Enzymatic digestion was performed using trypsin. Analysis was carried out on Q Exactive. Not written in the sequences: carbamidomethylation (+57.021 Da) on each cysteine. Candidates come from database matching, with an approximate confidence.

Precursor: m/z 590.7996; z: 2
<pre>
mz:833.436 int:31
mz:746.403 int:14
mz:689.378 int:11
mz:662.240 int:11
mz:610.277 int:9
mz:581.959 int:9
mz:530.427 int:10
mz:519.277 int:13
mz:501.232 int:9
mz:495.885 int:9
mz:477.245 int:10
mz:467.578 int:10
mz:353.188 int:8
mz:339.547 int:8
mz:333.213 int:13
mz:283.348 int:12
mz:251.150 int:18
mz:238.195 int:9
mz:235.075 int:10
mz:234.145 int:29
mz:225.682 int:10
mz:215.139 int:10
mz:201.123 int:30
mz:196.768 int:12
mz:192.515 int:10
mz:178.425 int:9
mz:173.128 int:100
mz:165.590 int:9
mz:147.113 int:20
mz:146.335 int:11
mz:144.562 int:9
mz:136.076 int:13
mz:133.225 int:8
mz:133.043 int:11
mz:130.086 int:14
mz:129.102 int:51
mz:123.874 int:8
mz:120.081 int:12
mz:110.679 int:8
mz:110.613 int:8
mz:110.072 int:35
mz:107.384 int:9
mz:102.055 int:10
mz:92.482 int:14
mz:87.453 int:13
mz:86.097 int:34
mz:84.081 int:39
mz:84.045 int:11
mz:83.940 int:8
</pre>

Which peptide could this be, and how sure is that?
TVM(+15.99)SGVADAVSK, near certain, 99%

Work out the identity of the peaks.
84.08 imm K-NH3
129.10 y1-H2O
130.09 y1-NH3
147.11 y1
173.13 a2
201.12 b2
234.15 y2
333.21 y3
519.28 y5
689.38 y7
746.40 y8
833.44 y9

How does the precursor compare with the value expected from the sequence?
The theoretical value, m/z 590.7975, yields a relative error of +3.5 ppm.